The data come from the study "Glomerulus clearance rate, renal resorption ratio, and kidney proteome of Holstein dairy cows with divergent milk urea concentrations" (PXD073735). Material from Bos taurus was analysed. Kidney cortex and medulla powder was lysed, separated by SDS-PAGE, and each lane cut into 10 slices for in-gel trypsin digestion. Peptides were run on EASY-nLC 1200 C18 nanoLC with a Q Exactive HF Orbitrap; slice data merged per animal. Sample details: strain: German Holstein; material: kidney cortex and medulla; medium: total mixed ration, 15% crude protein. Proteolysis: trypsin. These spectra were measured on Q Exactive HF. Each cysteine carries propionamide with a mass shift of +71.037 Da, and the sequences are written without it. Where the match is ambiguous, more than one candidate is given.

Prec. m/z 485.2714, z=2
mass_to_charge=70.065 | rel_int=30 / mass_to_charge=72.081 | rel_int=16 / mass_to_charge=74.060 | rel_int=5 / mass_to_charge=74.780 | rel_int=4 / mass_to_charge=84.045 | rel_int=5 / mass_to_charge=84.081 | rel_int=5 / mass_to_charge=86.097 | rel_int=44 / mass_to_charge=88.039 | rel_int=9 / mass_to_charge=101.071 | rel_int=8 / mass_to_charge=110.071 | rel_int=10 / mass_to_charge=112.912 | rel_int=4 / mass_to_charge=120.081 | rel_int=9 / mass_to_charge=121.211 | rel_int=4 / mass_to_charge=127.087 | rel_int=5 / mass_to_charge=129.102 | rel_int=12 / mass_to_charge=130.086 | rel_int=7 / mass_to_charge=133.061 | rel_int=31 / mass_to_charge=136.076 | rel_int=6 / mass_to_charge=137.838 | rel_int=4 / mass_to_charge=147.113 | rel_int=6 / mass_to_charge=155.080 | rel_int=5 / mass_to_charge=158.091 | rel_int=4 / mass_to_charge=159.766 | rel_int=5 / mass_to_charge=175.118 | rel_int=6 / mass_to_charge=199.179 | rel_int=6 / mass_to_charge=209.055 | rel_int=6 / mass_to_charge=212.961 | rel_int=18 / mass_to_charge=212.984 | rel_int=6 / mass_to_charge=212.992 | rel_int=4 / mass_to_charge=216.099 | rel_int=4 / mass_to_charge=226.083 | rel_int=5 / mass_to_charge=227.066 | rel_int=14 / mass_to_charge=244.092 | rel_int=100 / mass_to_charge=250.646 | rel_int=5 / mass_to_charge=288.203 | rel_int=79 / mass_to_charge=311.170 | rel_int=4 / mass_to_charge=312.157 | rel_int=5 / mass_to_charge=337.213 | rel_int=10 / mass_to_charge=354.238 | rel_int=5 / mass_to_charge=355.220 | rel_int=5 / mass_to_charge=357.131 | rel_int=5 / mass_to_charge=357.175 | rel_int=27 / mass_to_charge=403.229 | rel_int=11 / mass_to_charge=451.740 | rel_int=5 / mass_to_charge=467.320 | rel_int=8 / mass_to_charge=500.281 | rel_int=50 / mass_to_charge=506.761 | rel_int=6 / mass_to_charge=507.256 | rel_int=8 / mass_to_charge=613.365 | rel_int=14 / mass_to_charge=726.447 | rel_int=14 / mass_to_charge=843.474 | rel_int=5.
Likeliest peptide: DQLLPN[Deamidated]LR 99%
Modified residues: deamidation on N6; Elemental formula: C42H72N12O14; Explained intensity: 64%; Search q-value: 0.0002; Protein: Pterin-4-alpha-carbinolamine dehydratase (PCBD1, Q3ZBD3); Location: 14-21; Order not shown by the fragments: D1-Q2
Matched peaks: b2 244.092; y2 288.203; y4 500.281; imm(L/I) 86.097; imm(P) 70.065; b3 357.175; b2-NH3 227.066; y5 613.365; y6 726.447; y3 403.229; a1 88.039; imm(Q) 101.071; y1 175.118; imm(Q-NH3) 84.045; b2-H2O 226.083; y4^2 250.646; a2 216.099; y1-NH3 158.091